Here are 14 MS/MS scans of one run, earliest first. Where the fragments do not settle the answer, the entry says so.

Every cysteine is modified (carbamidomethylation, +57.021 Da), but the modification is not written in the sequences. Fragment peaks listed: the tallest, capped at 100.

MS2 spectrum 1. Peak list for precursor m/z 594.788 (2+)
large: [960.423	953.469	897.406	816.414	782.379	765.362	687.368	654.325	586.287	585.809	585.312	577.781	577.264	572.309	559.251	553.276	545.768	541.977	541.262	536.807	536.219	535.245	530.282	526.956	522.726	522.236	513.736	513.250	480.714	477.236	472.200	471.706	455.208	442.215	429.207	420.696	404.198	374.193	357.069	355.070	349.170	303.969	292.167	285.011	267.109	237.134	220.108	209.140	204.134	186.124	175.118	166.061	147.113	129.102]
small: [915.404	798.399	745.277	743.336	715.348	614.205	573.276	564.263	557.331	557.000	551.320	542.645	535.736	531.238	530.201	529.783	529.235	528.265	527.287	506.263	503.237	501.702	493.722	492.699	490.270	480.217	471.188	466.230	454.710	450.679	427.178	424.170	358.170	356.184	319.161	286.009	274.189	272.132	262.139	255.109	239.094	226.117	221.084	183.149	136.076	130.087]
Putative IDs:
- YKDQTGGYTR (90%)
Matched peaks: 897.41 [y8]; 513.25 [y9^2]; 175.12 [y1]; 782.38 [y7]; 553.28 [y5]; 292.17 [b2]; 654.33 [y6]; 535.25 [b4]; 765.36 [y7-17]; 136.08 [imm(Y)]
Looks chimeric with: VHHEPQLSDK, charge 2, m/z 595.30; its peaks: 147.11 [y1]; 237.13 [b2]; 262.14 [y2]; 349.17 [y3]; 374.19 [b3]; 503.24 [b4]; 687.37 [y6]; 816.41 [y7]; 953.47 [y8]

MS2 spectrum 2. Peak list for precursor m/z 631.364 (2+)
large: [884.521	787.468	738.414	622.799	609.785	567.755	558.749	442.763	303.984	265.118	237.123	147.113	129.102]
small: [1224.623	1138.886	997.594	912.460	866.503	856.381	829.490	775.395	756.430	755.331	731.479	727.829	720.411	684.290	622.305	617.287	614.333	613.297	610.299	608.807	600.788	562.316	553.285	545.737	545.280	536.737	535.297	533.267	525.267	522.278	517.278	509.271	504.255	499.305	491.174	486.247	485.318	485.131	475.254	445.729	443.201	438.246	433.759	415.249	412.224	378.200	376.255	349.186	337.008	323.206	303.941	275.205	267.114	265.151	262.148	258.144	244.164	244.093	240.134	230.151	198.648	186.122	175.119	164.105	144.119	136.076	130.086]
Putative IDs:
- TYIPPKGETKK (99%)
Matched peaks: 265.12 [b2]; 884.52 [y8]; 237.12 [a2]; 442.76 [y8^2]; 129.10 [y1-18]; 787.47 [y7]; 147.11 [y1]; 433.76 [y8-18^2]; 866.50 [y8-18]; 323.21 [int(PPK)]; 997.59 [y9]; 499.31 [y9^2]; 378.20 [b3]; 130.09 [y1-17]; 509.27 [int(PPKGE)]; 562.32 [y5]; 376.26 [y3]; 136.08 [imm(Y)]; 186.12 [int(KG)]; 275.21 [y2]; 230.15 [int(TK)]; 475.25 [b4]

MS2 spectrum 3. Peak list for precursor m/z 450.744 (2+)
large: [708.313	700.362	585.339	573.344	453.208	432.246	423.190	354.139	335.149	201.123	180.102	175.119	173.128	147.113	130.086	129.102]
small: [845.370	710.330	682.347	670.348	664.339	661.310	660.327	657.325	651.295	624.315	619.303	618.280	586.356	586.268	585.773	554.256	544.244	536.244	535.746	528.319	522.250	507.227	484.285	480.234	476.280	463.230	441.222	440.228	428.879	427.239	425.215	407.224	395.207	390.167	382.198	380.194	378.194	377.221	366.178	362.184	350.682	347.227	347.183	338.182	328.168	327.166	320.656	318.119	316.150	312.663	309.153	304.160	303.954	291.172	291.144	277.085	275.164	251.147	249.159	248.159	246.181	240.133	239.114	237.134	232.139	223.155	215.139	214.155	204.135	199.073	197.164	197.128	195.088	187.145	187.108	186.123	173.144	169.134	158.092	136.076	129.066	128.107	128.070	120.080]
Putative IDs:
- SLDTHVTK (99%)
Matched peaks: 173.13 [a2]; 129.10 [y1-18]; 700.36 [y6]; 147.11 [y1]; 130.09 [y1-17]; 354.14 [int(DTH)]; 453.21 [int(DTHV)]; 201.12 [b2]; 585.34 [y5]; 554.26 [b5]; 248.16 [y2]; 682.35 [y6-18]; 484.29 [y4]; 536.24 [b5-18]; 407.22 [y7^2]; 347.23 [y3]; 338.18 [int(THV)]; 350.68 [y6^2]; 327.17 [b6^2]; 316.15 [b3]
Looks chimeric with: LM(+15.99)ELHGEGSSSGK, charge 3, m/z 449.88; its peaks: 204.14 [y2]; 390.17 [b3]; 522.25 [y6]; 651.30 [y7]; 708.31 [y8]; 845.37 [y9]

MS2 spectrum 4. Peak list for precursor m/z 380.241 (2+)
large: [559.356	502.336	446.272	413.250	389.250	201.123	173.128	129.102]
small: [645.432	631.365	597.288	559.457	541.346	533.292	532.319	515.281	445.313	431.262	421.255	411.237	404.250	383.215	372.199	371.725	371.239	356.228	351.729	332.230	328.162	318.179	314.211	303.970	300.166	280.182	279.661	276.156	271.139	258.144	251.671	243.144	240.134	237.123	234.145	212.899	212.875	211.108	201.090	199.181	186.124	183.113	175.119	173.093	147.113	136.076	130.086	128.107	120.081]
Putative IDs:
- SLGLTIR (35%)
- SILGNKK (20%)
The fragments do not clearly separate these candidates.
Matched peaks, assuming the first: 173.13 [a2]; 559.36 [y5]; 201.12 [b2]; 389.25 [y3]; 502.34 [y4]; 251.67 [y4^2]; 183.11 [b2-18]; 258.14 [b3]; 175.12 [y1]; 280.18 [y5^2]; 371.24 [p-18^2]; 240.13 [b3-18]; 541.35 [y5-18]; 371.73 [p-17^2]

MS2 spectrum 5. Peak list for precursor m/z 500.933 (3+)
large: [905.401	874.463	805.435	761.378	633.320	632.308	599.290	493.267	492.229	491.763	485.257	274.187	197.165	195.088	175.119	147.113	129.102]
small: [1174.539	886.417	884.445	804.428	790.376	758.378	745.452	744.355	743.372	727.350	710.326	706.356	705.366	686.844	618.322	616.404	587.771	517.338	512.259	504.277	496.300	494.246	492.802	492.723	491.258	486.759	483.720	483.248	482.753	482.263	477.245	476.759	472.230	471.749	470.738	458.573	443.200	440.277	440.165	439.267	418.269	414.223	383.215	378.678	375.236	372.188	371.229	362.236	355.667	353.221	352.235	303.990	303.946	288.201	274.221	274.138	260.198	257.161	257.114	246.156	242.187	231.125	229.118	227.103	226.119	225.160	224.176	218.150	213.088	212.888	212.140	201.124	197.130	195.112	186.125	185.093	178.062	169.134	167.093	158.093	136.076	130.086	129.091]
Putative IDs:
- KHCSDKEVVSLAK (90%)
Matched peaks: 129.10 [y1-18]; 633.32 [b11-18^2]; 147.11 [y1]; 492.72 [b8^2]; 130.09 [y1-17]; 686.84 [y12^2]; 201.12 [y2-17]; 257.11 [b4^2]; 418.27 [y4]; 616.40 [y6]; 218.15 [y2]; 483.72 [b8-18^2]; 517.34 [y5]; 618.32 [y11^2]; 443.20 [b7^2]; 378.68 [b6^2]; 745.45 [y7]
Looks chimeric with: KIQEESLR, charge 2, m/z 501.78; its peaks: 175.12 [y1]; 242.19 [b2]; 288.20 [y2]; 375.24 [y3]; 504.28 [y4]; 761.38 [y6]; 874.46 [y7]

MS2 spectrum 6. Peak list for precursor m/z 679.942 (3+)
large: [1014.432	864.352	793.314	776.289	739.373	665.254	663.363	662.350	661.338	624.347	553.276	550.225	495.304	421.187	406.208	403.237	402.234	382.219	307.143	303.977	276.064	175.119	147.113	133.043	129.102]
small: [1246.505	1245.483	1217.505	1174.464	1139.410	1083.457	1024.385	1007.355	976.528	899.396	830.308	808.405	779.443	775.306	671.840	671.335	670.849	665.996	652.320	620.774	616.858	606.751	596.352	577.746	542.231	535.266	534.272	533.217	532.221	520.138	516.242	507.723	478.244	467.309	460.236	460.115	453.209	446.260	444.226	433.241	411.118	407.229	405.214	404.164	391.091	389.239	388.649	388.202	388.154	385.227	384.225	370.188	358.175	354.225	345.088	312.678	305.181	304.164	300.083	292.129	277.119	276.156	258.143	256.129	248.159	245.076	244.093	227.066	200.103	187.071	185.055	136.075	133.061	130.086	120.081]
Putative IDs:
- RGPALEDCDCAQDENCK (99%)
Matched peaks: 495.30 [b5]; 624.35 [b6]; 665.25 [y5]; 1014.43 [b9]; 864.35 [y7]; 739.37 [b7]; 382.22 [b4]; 133.04 [imm(C(cam))]; 793.31 [y6]; 776.29 [y6-17]; 307.14 [y2]; 129.10 [y1-18]; 421.19 [y3]; 276.06 [int(DC)]; 550.23 [y4]; 147.11 [y1]; 899.40 [b8]; 1024.39 [y8]; 1174.46 [b10]; 532.22 [y4-18]; 1139.41 [y9]; 467.31 [a5]; 775.31 [y6-18]; 248.16 [b5^2]; 388.15 [y6-18^2]; 245.08 [int(ED)]; 244.09 [int(QD)]; 391.09 [int(DCD)]; 130.09 [y1-17]; 1007.36 [y8-17]; 507.72 [b9^2]; 596.35 [a6]; 354.23 [a4]; 227.07 [int(ED-18)]; 200.10 [int(AQ)]; 404.16 [y3-17]; 370.19 [b7^2]; 388.65 [y6-17^2]; 304.16 [b6-17^2]; 312.68 [b6^2]

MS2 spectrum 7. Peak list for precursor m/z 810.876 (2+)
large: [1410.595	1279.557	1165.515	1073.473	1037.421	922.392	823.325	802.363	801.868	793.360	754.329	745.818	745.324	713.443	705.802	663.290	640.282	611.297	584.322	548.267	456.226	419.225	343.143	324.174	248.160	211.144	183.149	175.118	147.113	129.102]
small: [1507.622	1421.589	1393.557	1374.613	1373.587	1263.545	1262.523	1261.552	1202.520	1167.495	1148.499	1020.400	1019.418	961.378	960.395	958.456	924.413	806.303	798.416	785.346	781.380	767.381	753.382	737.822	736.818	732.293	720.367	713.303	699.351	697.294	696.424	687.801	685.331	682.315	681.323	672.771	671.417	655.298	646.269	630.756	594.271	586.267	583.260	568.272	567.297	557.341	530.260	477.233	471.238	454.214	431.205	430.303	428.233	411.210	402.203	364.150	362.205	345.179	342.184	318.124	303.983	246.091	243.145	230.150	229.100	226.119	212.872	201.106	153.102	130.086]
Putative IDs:
- LPMNKDVCDEGNTK (99%)
Matched peaks: 754.33 [y13^2]; 802.36 [p-17^2]; 1037.42 [y9]; 548.27 [y5]; 801.87 [p-18^2]; 211.14 [b2]; 1279.56 [y11]; 419.23 [y4]; 248.16 [y2]; 823.33 [y7]; 1410.60 [y12]; 922.39 [y8]; 640.28 [y11^2]; 745.82 [y13-17^2]; 183.15 [a2]; 129.10 [y1-18]; 1165.52 [y10]; 324.17 [b3-18]; 705.80 [y12^2]; 343.14 [int(PMN)]; 456.23 [b4]; 745.32 [y13-18^2]; 584.32 [b5]; 147.11 [y1]; 1073.47 [b9]; 663.29 [y6]; 243.15 [int(NK)]; 471.24 [int(PMNK)]; 798.42 [b7]; 201.11 [int(PM-28)]; 362.21 [y3]; 699.35 [b6]; 342.18 [b3]; 229.10 [int(PM)]; 685.33 [int(PMNKDV)]; 130.09 [y1-17]; 1262.52 [y11-17]; 737.82 [b13^2]; 230.15 [y2-18]; 530.26 [y5-18]; 1373.59 [b12]; 1020.40 [y9-17]; 586.27 [int(PMNKD)]; 806.30 [y7-17]; 1202.52 [b10]; 1261.55 [y11-18]; 1019.42 [y9-18]; 567.30 [b5-17]; 583.26 [y10^2]; 958.46 [b8]; 646.27 [y6-17]; 246.09 [int(MN)]; 345.18 [y3-17]; 697.29 [y12-17^2]; 428.23 [a4]

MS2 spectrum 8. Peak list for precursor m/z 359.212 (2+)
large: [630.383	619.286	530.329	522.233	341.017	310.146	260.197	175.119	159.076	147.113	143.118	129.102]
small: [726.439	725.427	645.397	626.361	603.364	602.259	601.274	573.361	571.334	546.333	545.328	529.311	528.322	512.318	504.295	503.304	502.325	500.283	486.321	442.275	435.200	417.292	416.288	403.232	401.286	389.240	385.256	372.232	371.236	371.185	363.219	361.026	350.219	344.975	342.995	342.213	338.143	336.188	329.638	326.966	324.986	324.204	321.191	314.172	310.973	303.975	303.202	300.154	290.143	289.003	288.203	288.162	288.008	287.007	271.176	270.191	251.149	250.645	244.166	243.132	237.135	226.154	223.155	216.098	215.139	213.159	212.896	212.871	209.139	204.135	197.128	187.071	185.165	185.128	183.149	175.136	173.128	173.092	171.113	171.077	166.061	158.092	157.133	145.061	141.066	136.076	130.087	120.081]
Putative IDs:
- SGAIIEK (85%)
Matched peaks: 129.10 [y1-18]; 147.11 [y1]; 630.38 [y6]; 145.06 [b2]; 573.36 [y5]; 502.33 [y4]; 130.09 [y1-17]; 216.10 [b3]; 389.24 [y3]
Looks chimeric with: AVELGVK, charge 2, m/z 358.22; its peaks: 171.11 [b2]; 300.15 [b3]; 303.20 [y3]; 416.29 [y4]; 545.33 [y5]

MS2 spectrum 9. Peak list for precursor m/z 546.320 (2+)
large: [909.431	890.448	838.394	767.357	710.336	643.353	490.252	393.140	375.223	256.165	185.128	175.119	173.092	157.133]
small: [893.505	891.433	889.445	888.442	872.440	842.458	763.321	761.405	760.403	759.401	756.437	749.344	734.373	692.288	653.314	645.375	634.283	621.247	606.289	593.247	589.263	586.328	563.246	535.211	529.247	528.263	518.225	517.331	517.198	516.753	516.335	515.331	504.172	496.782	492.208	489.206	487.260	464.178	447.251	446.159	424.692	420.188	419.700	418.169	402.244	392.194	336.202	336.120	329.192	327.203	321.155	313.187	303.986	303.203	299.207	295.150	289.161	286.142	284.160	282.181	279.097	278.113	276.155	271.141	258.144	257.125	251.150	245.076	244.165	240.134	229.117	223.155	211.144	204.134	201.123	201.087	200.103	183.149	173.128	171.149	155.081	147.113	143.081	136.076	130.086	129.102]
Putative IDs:
- VVHLGVGTPGR (90%)
Matched peaks: 643.35 [y7]; 175.12 [y1]; 447.25 [y9^2]; 336.20 [b3]; 756.44 [y8]; 487.26 [y5]; 329.19 [y3]; 893.51 [y9]; 496.78 [y10^2]; 171.15 [a2]; 586.33 [y6]
Looks chimeric with: ALAAGGYDVEK, charge 2, m/z 547.28; its peaks: 147.11 [y1]; 185.13 [b2]; 256.17 [b3]; 276.16 [y2]; 327.20 [b4]; 375.22 [y3]; 490.25 [y4]; 653.31 [y5]; 710.34 [y6]; 767.36 [y7]; 838.39 [y8]; 909.43 [y9]

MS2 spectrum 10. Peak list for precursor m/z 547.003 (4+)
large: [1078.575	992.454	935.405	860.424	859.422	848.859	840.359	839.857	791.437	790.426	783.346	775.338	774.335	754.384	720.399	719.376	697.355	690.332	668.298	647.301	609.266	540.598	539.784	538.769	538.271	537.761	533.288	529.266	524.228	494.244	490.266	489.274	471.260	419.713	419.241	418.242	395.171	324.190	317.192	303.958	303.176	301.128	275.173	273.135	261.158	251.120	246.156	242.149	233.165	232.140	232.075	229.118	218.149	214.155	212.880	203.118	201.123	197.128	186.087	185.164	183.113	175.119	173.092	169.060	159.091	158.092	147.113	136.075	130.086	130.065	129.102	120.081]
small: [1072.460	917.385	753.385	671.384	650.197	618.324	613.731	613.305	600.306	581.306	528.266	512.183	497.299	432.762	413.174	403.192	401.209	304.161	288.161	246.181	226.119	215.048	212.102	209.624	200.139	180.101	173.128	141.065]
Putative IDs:
- EVIFMSDKYHDSDEATAAR (99%)
Matched peaks: 120.08 [imm(F)]; 175.12 [y1]; 418.24 [y4]; 317.19 [y3]; 201.12 [a2]; 136.08 [imm(Y)]; 489.27 [b4]; 775.34 [b13-18^2]; 848.86 [b14^2]; 324.19 [b3-18]; 246.16 [y2]; 471.26 [b4-18]; 774.34 [y14-18^2]; 840.36 [b14-17^2]; 229.12 [b2]; 783.35 [y14^2]; 609.27 [y11-18^2]; 158.09 [y1-17]; 839.86 [b14-18^2]; 935.41 [y9]; 1072.46 [y10]; 600.31 [y6-18]; 209.62 [y4^2]; 917.39 [y9-18]; 401.21 [y4-17]; 618.32 [y6]

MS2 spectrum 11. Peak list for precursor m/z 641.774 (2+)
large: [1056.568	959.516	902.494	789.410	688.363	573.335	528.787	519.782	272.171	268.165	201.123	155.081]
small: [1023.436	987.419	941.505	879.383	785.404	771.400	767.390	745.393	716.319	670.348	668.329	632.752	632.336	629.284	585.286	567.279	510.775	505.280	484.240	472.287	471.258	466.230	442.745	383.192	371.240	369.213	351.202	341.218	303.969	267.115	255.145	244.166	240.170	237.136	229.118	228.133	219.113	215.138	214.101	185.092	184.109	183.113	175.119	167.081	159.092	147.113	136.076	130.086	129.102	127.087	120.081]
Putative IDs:
- QMGSYSCFFR (90%)
Matched peaks: 175.12 [y1]; 1023.44 [y8]; 716.32 [y5]; 136.08 [imm(Y)]; 120.08 [imm(F)]; 879.38 [y6]; 629.28 [y4]

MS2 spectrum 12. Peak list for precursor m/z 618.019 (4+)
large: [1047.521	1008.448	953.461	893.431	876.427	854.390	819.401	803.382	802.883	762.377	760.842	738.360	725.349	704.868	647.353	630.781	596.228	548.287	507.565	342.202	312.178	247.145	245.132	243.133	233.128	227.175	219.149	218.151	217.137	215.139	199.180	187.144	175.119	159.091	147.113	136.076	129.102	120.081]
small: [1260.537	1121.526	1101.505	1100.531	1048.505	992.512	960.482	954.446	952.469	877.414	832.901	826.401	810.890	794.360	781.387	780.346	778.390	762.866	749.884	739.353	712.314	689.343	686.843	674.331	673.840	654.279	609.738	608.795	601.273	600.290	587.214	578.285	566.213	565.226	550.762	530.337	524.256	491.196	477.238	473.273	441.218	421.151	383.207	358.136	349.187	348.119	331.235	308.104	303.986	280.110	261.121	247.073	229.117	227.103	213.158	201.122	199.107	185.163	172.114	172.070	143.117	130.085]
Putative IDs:
- MIMDTAGNDPYCFVEFHEHR (99%)
Matched peaks: 120.08 [imm(F)]; 217.14 [a2]; 760.84 [y11^2]; 175.12 [y1]; 136.08 [imm(Y)]; 630.78 [y9^2]; 312.18 [y2]; 854.39 [y6]; 725.35 [y5]; 245.13 [b2]; 507.57 [y11^3]; 953.46 [y7]; 1100.53 [y8]; 712.31 [y10^2]; 578.29 [y4]; 477.24 [y7^2]; 441.22 [y3]; 550.76 [y8^2]; 421.15 [int(PYC)]; 348.12 [int(MDT)]; 358.14 [int(AGND)]; 491.20 [b4]
Looks chimeric with: LIDDMVAQAMK, charge 2, m/z 617.81; its peaks: 147.11 [y1]; 227.18 [b2]; 342.20 [b3]; 548.29 [y5]; 647.35 [y6]; 778.39 [y7]; 1008.45 [y9]; 1121.53 [y10]

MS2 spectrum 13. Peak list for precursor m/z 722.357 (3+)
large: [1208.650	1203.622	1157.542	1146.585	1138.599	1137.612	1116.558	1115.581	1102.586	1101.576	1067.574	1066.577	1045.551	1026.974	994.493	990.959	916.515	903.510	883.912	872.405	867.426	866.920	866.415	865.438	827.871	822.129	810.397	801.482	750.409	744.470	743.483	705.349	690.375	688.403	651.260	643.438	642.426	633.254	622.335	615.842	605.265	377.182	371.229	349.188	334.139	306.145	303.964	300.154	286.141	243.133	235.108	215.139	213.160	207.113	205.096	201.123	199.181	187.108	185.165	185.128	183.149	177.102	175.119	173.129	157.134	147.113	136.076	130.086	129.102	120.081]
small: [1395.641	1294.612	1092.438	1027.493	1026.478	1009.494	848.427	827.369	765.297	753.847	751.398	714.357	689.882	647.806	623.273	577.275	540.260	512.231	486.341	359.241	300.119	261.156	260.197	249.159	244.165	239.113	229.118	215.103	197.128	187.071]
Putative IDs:
- FGEVLIDTHLFKPCCSNK (99%)
Matched peaks: 129.10 [y1-18]; 120.08 [imm(F)]; 306.15 [a3]; 177.10 [a2]; 334.14 [b3]; 205.10 [b2]; 147.11 [y1]; 867.43 [y14^2 isotope]; 866.92 [y14^2]; 810.40 [y13^2]; 130.09 [y1-17]; 994.49 [b9-18]; 765.30 [y6]; 1009.49 [y17^2]; 753.85 [y12^2]; 261.16 [y2]; 512.23 [y8-17^2]; 577.28 [y9^2]

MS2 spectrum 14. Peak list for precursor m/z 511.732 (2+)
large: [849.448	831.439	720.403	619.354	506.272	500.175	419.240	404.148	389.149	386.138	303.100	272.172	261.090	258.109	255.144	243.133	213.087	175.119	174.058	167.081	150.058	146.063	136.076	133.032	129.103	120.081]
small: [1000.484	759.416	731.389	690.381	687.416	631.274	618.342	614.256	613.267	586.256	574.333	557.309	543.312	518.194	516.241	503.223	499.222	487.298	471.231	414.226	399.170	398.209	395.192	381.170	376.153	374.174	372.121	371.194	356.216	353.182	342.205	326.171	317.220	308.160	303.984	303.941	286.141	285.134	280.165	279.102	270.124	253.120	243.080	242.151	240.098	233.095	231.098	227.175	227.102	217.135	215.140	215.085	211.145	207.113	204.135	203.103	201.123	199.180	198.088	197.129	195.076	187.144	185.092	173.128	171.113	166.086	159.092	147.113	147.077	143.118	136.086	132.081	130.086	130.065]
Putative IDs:
- EMEQLLEM (90%)
Matched peaks: 150.06 [y1]; 261.09 [b2]; 500.18 [b4-18]; 372.12 [b3-18]; 631.27 [b5]; 518.19 [b4]; 243.08 [b2-18]; 613.27 [b5-18]; 279.10 [y2]; 233.10 [a2]; 614.26 [b5-17]; 503.22 [p-17^2]; 374.17 [y3-18]

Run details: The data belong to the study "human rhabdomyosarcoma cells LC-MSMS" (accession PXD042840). Sample organism: Homo sapiens. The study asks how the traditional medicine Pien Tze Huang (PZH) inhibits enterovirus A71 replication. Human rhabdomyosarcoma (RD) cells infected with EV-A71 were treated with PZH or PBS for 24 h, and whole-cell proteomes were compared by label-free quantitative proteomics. Experimental condition: run type: blank. Proteins were digested with trypsin. The peptide ions were fragmented by HCD; the mass spectrometer was Q Exactive HF.